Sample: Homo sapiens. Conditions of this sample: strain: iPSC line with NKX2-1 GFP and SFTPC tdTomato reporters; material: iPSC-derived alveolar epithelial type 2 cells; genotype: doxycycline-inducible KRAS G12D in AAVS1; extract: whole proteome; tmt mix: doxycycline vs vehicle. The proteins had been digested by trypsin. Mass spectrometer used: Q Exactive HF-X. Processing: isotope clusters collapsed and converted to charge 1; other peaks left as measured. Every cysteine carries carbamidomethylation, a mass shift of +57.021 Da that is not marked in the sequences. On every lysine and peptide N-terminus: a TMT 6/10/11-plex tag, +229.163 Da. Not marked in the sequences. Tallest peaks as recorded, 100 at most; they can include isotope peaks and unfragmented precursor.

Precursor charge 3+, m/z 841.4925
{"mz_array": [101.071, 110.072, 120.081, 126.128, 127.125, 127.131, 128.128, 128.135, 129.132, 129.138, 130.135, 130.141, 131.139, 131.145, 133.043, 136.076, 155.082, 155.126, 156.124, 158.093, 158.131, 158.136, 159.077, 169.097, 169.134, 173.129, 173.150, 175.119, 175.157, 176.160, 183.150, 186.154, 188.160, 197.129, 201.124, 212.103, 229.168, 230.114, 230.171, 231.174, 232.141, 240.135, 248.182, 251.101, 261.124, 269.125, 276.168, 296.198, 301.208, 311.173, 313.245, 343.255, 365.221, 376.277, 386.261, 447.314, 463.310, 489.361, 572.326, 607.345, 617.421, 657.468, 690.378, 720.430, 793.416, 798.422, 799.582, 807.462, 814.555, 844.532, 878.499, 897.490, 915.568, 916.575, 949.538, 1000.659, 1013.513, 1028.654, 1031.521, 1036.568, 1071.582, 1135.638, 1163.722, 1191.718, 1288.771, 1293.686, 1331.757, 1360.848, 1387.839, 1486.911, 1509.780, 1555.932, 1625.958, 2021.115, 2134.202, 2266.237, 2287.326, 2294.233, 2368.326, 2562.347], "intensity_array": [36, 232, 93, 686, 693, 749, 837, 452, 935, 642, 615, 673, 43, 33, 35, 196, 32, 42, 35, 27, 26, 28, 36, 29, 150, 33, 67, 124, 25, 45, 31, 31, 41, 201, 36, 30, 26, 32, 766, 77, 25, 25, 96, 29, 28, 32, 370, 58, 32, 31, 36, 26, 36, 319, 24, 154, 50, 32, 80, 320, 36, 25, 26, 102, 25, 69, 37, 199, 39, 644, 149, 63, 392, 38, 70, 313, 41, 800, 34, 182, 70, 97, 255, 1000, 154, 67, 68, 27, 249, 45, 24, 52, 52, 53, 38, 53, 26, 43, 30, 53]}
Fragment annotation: y1 (376.277); y2 (447.314); y3 (607.345); y4 (720.430); y5 (807.462); y6 (878.499); y7 (949.538); y8 (1036.568); y9 (1135.638); y11 (1331.757); y15++ (897.490); b1 (301.208); b4 (844.532); b5 (915.568); b6 (1028.654); b7 (1191.718); b8 (1288.771); b9 (1387.839); b10 (1486.911); b11-H2O (1555.932); a6 (1000.659); a7 (1163.722); int SA (159.077); int PV-CO (169.134); int SI-CO (173.129); int PV (197.129); int SI (201.124); int SAA-H2O (212.103); int SAA (230.114); int YP (261.124); int PVV (296.198); imm. C(cam) (133.043); imm. Y (136.076); whole tag (230.171); reporter (126.128); reporter (127.125); reporter (127.131); reporter (128.128); reporter (128.135); reporter (129.132); reporter (129.138); reporter (130.135); reporter (130.141); reporter (131.139); reporter (131.145); whole tag isotope (231.174); b5 isotope (916.575)
Best match: AKADALYPVVSAASICAK, probability 99%
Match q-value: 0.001 | Source protein: Ribonuclease H2 subunit A (RNASEH2A, O75792) | Species: Homo sapiens | Observed mass: 2521.456 Da | Residues the ladder does not order: K2-A3